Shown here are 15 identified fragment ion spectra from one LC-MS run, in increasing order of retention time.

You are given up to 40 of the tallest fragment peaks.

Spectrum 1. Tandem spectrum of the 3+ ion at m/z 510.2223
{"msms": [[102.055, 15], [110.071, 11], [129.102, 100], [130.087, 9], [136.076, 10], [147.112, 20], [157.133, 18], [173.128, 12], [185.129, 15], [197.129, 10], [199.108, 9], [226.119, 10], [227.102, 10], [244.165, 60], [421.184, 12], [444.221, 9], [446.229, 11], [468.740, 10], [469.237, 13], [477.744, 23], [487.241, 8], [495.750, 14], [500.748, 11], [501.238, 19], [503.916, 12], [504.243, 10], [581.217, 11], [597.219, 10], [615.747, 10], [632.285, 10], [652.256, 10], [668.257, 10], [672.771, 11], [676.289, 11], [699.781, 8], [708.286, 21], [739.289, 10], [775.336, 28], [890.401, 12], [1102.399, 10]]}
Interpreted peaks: y4 (581.22), y5 +A (652.26), y6 +S (739.29), y9 +DM(ox)T (1102.40), y10^2 +K (615.75), y11^2 +N (672.77), y12^2 +A (708.29), b2 +IA (185.13), y12-CH4SO^2 (676.29), y12-NH3^2 (699.78), a2 (157.13)
Possible sequences:
1. IANKDM(ox)TSADMC(cam)R [0.98]
Monoisotopic mass: 1527.6480 Da

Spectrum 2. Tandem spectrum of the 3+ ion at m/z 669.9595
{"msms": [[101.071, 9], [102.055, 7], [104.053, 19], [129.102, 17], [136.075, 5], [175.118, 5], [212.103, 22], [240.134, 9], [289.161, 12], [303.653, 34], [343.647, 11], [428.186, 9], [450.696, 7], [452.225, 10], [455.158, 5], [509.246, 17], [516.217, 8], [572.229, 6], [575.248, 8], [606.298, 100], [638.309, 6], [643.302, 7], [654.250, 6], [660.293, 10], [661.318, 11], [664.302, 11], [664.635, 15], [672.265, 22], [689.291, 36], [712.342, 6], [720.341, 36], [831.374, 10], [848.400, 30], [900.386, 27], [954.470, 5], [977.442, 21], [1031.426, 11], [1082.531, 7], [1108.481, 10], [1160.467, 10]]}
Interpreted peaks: y1 +R (175.12), y3 +GG (289.16), y4 +Y (452.23), y5 +G (509.25), y6 +P (606.30), y6^2 (303.65), y7 +N (720.34), y8 +Q (848.40), y9 +E (977.44), y10 +M (1108.48), y12^2 +PN (660.29), b5 (575.25), b6 +N (689.29), b8 +PN (900.39), b8^2 (450.70), b9 +M (1031.43), b9^2 (516.22), b10 +E (1160.47), y8-NH3 (831.37), b2-H2O (240.13), b6-NH3 (672.27), b10-NH3^2 (572.23), internal NP (212.10), imm Q (101.07), imm E (102.06), imm M (104.05), imm Y (136.08)
Possible sequences:
1. KEMDANPNMEQNPGYGGR [0.99]
Monoisotopic mass: 2006.8575 Da

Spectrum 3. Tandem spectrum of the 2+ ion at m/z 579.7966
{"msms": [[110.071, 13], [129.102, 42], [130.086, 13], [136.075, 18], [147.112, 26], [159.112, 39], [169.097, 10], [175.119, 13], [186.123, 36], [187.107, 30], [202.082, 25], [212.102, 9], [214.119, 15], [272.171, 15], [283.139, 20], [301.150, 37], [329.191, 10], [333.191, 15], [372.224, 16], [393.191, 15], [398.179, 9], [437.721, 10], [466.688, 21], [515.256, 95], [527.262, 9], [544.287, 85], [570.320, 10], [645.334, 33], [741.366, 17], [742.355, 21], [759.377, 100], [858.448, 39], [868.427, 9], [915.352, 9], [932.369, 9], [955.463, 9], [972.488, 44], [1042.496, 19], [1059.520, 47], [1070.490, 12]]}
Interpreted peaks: y1 +K (147.11), y2 +W (333.19), y4 +PN (544.29), y5 +T (645.33), y6 +N (759.38), y7 +V (858.45), y8 +N (972.49), y9 +S (1059.52), b2 +VS (187.11), b3 +N (301.15), y1-H2O (129.10), y1-NH3 (130.09), y4-NH3 (527.26), y6-H2O (741.37), y6-NH3 (742.36), y8-NH3 (955.46), y9-NH3 (1042.50), b2-H2O (169.10), b3-H2O (283.14), a2 (159.11), internal NV-CO (186.12), internal SN (202.08), internal PN (212.10), internal NV (214.12), internal PNW (398.18)
Possible sequences:
1. VSNVNTPNWK [0.99]
Monoisotopic mass: 1157.5829 Da

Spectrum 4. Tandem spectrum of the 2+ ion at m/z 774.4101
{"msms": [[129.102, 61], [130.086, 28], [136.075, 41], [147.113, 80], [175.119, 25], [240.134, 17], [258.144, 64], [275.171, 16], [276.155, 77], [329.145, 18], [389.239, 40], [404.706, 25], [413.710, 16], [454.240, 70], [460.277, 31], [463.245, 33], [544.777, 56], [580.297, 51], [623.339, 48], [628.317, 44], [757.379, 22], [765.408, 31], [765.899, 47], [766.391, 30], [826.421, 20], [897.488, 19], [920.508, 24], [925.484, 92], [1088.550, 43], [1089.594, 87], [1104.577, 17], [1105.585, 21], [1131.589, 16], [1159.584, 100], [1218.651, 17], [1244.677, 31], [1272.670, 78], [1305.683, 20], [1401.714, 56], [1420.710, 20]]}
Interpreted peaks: y1 +K (147.11), y2 +E (276.16), y3 +I (389.24), y4 +A (460.28), y5 +Y (623.34), y8 +PTV (920.51), b6 (628.32), b8 +PT (826.42), b8^2 (413.71), b9 +V (925.48), b9^2 (463.25), b10 +Y (1088.55), b10^2 (544.78), b11 +A (1159.58), b11^2 (580.30), b12 +I (1272.67), b13 +E (1401.71), y1-H2O (129.10), y1-NH3 (130.09), y2-H2O (258.14), b8-H2O^2 (404.71), b9-H2O^2 (454.24), a9 (897.49), a11 (1131.59), a12 (1244.68), prec-H2O^2 (765.41), prec-NH3^2 (765.90), imm Y (136.08)
Possible sequences:
1. SRGNVNPTVYAIEK [0.99]
Monoisotopic mass: 1546.8104 Da

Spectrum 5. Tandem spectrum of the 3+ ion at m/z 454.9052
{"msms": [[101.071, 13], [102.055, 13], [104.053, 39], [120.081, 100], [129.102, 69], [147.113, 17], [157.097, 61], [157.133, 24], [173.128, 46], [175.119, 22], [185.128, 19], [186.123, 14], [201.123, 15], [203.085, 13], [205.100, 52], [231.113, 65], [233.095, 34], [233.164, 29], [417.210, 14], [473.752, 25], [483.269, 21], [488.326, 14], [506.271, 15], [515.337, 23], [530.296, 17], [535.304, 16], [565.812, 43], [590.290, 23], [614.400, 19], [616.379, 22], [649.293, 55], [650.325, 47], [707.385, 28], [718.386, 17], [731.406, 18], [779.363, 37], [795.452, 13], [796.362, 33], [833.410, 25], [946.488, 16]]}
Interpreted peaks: y1 +R (175.12), y5 (590.29), y6 +K (718.39), y7 +D (833.41), y8 +L (946.49), y8^2 (473.75), y10^2 +AL (565.81), b2 +TM (233.10), b5 +ALL (530.30), a2 (205.10), imm E (102.06), imm M (104.05)
Possible sequences:
1. TMALLDKANTER [0.99]
Monoisotopic mass: 1361.6973 Da

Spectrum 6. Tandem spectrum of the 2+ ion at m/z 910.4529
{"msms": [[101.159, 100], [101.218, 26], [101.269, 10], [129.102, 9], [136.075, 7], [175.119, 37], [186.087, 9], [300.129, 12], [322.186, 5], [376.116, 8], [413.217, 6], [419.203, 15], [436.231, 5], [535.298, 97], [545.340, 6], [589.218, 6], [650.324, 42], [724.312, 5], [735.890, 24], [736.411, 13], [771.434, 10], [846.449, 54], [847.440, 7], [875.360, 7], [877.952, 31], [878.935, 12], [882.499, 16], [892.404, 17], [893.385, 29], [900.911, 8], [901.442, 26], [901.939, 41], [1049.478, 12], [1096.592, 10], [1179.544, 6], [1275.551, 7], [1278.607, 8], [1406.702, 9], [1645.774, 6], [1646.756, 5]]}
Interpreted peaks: y1 +R (175.12), y4 +KLE (545.34), y6 +PE (771.43), y9 +PVE (1096.59), y12^2 +MSR (735.89), b6 (724.31), b9 +PVE (1049.48), b11 +PE (1275.55), b14 +KLE (1645.77), prec-H2O^2 (901.44), prec-NH3^2 (901.94), imm Y (136.08)
Possible sequences:
1. AYDMSRPVEPEKLER [0.90]
Monoisotopic mass: 1818.8934 Da

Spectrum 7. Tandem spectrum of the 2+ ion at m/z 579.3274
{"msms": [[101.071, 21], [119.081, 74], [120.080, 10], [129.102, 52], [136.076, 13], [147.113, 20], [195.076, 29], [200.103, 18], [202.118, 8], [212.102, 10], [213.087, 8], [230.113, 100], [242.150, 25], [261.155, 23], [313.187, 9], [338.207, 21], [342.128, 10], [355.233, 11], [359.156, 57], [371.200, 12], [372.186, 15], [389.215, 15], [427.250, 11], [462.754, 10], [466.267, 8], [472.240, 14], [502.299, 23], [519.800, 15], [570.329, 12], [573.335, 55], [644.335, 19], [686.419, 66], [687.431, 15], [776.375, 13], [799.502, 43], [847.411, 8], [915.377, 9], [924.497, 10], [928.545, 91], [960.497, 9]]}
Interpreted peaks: y1 +K (147.11), y2 +N (261.16), y3 +Q (389.22), y4 +L (502.30), y5 +A (573.34), y6 +I (686.42), y7 +I (799.50), y8 +E (928.55), b2 +TQ (230.11), b3 +E (359.16), b4 +I (472.24), y1-H2O (129.10), y3-H2O (371.20), y3-NH3 (372.19), y9-H2O^2 (519.80), b2-H2O (212.10), b2-NH3 (213.09), b3-NH3 (342.13), a2 (202.12), prec-H2O^2 (570.33), internal LQ (242.15), internal ALQ (313.19), imm Q (101.07)
Possible sequences:
1. TQEIIALQNK [0.99]
Monoisotopic mass: 1156.6452 Da

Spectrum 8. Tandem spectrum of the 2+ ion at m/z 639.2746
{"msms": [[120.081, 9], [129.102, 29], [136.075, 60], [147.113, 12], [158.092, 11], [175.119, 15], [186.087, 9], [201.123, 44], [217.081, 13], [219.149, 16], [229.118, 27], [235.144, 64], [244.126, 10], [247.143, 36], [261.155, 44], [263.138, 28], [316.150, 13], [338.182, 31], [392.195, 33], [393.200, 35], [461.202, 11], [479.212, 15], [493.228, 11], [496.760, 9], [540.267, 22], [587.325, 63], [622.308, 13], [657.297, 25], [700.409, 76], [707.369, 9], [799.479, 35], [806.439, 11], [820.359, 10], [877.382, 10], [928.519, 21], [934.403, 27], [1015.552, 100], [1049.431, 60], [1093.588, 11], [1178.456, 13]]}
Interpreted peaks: y1 +R (175.12), y2 +Y (338.18), y5 +GFD (657.30), y6 +Y (820.36), y7 +G (877.38), y8 +G (934.40), y9 +D (1049.43), b2 +VE (229.12), y1-NH3 (158.09), a2 (201.12), a3 (316.15), imm F (120.08), imm Y (136.08)
Possible sequences:
1. VEDGGYGFDYR [0.99]
Monoisotopic mass: 1276.5360 Da
Likely interfering peptide: VYSEVIGNIQR (2+), giving b2 (263.14), b4 (479.21), y5 (587.33), y6 (700.41), y7 (799.48), y8 (928.52), y9 (1015.55)

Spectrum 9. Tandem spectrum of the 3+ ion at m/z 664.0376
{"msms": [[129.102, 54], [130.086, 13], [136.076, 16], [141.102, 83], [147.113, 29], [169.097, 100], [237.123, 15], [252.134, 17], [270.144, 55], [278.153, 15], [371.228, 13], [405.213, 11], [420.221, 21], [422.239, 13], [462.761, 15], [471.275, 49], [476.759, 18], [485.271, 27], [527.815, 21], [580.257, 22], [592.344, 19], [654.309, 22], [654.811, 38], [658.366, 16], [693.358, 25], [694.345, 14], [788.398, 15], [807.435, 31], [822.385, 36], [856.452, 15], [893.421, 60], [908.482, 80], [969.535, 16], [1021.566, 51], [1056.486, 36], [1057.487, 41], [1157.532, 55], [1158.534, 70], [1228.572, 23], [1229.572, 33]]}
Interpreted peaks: y1 +K (147.11), y3 +FQ (422.24), y5 +GL (592.34), y7 +NT (807.44), y8 +T (908.48), y9 +L (1021.57), b3 +KEL (371.23), b7 (856.45), b8 +I (969.54), b8^2 (485.27), y1-H2O (129.10), y1-NH3 (130.09), y3-NH3 (405.21), b7-NH3^2 (420.22), b8-NH3^2 (476.76), prec-NH3^3 (658.37)
Possible sequences:
1. KELKDQNILTNTGLFQK [0.99]
Monoisotopic mass: 1989.0895 Da

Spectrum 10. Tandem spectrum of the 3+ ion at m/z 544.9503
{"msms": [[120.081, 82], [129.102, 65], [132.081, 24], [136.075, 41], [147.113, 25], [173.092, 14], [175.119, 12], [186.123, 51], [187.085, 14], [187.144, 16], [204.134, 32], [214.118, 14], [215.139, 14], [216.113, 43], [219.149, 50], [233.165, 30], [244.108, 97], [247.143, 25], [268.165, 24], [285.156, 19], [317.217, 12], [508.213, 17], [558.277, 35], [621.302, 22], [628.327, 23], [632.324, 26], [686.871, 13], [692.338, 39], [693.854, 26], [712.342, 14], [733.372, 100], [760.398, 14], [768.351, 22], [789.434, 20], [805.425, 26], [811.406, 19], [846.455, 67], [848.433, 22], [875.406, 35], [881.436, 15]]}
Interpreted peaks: y1 +K (147.11), y2 +G (204.13), y8 (768.35), y9 +I (881.44), y11^2 +PH (558.28), y14^2 +IGT (693.85), b2 +VF (247.14), y1-H2O (129.10), y2-H2O (186.12), a2 (219.15), imm F (120.08), imm Y (136.08)
Possible sequences:
1. VFIGTPHIAGYSADGK [0.90]
Monoisotopic mass: 1631.8308 Da
Likely interfering peptide: GWITAEDVAK (2+), giving b2 (244.11), y3 (317.22), y6 (632.32), y7 (733.37), y8 (846.46)

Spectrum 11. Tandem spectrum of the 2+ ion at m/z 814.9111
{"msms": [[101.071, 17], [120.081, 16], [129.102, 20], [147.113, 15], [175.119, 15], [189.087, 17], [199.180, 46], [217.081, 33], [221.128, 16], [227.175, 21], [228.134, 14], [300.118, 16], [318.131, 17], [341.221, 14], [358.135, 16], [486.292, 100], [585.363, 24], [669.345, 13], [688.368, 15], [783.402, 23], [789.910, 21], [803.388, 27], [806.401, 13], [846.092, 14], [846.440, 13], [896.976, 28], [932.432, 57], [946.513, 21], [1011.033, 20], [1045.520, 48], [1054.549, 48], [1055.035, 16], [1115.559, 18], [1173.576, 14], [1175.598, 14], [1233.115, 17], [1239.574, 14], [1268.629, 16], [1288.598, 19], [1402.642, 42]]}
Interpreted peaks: y1 +R (175.12), y6 (688.37), y7 +D (803.39), y8 +E (932.43), y9 +L (1045.52), y10 +Q (1173.58), y11 +D (1288.60), y12 +N (1402.64), b2 +II (227.18), b3 +N (341.22), a2 (199.18), prec-NH3^2 (806.40), internal NDQ (358.14), imm Q (101.07)
Possible sequences:
1. IINDQLEDAEEAIR [0.99]
Monoisotopic mass: 1627.8053 Da

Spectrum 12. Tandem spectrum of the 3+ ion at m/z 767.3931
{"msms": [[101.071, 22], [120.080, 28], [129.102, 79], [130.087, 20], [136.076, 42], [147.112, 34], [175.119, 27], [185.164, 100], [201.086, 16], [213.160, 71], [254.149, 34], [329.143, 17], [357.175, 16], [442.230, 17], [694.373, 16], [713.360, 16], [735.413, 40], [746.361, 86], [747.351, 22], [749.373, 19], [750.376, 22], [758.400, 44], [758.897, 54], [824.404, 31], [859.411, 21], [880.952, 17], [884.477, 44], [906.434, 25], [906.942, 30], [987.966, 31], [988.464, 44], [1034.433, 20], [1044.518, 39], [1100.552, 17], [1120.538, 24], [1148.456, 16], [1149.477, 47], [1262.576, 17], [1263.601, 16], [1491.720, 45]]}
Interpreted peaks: y1 +K (147.11), y13^2 (749.37), y16^2 +ANE (906.43), y17^2 +Y (987.97), b2 +VI (213.16), y1-H2O (129.10), y1-NH3 (130.09), a2 (185.16), imm F (120.08), imm Y (136.08), y16^2+i (906.94), y17^2+i (988.46)
Possible sequences:
1. VIIYANETTDFKTDDLDKAK [0.90]
Monoisotopic mass: 2299.1584 Da

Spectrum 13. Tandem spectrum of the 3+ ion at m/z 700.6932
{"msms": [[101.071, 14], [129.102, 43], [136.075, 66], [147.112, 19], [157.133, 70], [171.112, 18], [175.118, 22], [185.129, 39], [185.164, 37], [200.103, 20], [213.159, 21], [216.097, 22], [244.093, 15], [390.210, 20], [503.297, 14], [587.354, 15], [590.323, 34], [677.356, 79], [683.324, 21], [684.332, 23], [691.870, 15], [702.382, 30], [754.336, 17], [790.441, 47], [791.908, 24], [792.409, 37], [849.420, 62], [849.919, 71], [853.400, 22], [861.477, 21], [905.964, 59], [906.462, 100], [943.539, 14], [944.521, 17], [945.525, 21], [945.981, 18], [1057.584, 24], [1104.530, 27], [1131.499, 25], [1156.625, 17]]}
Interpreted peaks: y1 +R (175.12), y4 +TGG (390.21), y5 +L (503.30), y6 +S (590.32), y7 +S (677.36), y8 +L (790.44), y9 +A (861.48), b17^2 (906.46), y10-H2O (944.52), internal TGG (216.10), imm Y (136.08)
Possible sequences:
1. VPLKEM(ox)SSYSTALSSLTGGR [0.90]
Monoisotopic mass: 2099.0569 Da

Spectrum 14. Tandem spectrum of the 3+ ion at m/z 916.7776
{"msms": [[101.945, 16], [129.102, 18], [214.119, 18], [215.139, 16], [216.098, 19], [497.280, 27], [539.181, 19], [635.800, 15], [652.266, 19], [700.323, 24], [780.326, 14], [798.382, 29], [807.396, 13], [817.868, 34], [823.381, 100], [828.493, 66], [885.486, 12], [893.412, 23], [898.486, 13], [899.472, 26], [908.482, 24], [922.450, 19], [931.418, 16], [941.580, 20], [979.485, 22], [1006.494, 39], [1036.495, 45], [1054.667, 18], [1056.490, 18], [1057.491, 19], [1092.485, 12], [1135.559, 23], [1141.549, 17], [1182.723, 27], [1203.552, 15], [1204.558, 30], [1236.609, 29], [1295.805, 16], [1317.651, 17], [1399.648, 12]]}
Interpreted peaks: y7 (823.38), y8 +V (922.45), y9 +N (1036.50), y10 +V (1135.56), y11 +T (1236.61), b8 (931.42), b10 +PI (1141.55), b11^2 +E (635.80), b12 +E (1399.65), b12^2 (700.32), b14^2 +LT (807.40), y1-H2O (129.10), b14-H2O^2 (798.38), a2 (215.14)
Possible sequences:
1. EIDGVKC(cam)EPIEELTVNVPEEYASK [0.90]
Monoisotopic mass: 2747.3211 Da
Likely interfering peptide: DNDGHLQLIPLTTIQR (2+), giving b5 (539.18), b6 (652.27), b7 (780.33), y7 (828.49), b8 (893.41), y8 (941.58), b9 (1006.49), y9 (1054.67), y10 (1182.72), y11 (1295.81)

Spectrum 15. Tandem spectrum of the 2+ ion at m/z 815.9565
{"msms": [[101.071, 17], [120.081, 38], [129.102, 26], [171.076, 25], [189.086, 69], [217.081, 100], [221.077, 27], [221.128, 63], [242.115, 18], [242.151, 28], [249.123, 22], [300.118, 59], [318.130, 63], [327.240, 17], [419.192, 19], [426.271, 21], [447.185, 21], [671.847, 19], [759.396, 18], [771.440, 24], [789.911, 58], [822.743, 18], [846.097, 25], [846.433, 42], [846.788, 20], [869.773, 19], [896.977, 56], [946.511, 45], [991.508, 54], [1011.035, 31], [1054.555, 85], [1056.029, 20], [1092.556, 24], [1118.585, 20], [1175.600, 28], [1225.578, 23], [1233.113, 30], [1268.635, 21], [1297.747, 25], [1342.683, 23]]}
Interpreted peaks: y2 +SD (221.08), y9 (991.51), y10 +T (1092.56), b3 +LAG (242.15), b5 +LA (426.27), b13 (1297.75), imm F (120.08)
Possible sequences:
1. LAGLALTPFGKDIISD [0.90]
Monoisotopic mass: 1629.8978 Da

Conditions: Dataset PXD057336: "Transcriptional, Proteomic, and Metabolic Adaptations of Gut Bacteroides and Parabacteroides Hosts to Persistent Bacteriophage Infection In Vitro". Proteolytic enzyme: trypsin. MS/MS on Orbitrap Exploris 480, fragmentation by HCD.